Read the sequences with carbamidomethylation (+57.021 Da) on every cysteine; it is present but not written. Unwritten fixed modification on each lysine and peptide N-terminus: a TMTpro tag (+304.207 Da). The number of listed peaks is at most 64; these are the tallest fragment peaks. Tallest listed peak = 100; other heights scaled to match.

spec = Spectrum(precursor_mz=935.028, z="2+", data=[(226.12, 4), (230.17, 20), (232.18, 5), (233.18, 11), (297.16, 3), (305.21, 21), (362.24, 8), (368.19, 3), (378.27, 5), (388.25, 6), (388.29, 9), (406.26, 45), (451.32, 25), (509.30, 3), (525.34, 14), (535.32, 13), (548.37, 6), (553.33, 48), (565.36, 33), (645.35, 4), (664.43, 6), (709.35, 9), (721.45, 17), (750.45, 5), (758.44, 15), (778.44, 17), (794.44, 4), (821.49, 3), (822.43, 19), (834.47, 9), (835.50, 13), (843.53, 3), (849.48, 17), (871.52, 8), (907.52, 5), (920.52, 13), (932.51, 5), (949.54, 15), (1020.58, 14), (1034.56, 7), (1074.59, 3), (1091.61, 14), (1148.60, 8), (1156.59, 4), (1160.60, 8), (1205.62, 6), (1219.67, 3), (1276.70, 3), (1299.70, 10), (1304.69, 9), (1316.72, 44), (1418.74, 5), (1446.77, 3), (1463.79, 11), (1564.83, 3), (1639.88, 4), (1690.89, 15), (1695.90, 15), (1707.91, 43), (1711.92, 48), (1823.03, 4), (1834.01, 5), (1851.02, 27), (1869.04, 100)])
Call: TFPQAANNGVNK, high
Mods: only the fixed ones
Chemical formula: C70[13C]14H135N19[15N]4O24
Theoretical neutral mass: 1868.0401 Da
Bonds covered: 11 of 11
Protein's organism: Python bivittatus
Measured neutral mass: 1868.041 Da
Annotated peaks: {"int PQ": 226.12, "int PQA": 297.16, "tag ion": 305.21, "int PQAA": 368.19, "a1": 378.27, "b1": 406.26, "y1": 451.32, "a2": 525.34, "b2-18": 535.32, "b2": 553.33, "y2": 565.36, "y3": 664.43, "y4": 721.45, "a4": 750.45, "b4": 778.44, "a5": 821.49, "y5": 835.50, "b5": 849.48, "b6": 920.52, "y6-17": 932.51, "y6": 949.54, "y7": 1020.58, "b7": 1034.56, "y8-17": 1074.59, "y8": 1091.61, "b8": 1148.60, "b9": 1205.62, "y9": 1219.67, "a10": 1276.70, "y10-17": 1299.70, "b10": 1304.69, "y10": 1316.72, "b11": 1418.74, "y11-17": 1446.77, "y11": 1463.79, "precursor": 1869.04}

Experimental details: Derived from Python bivittatus. Sample conditions: material: heart ventricle tissue; mixed: pooled feeding timepoints (TMT multiplex). The digest was prepared with trypsin. The spectra were recorded on Q Exactive HF-X. Charge deconvolution was applied to those fragments whose charge was readable.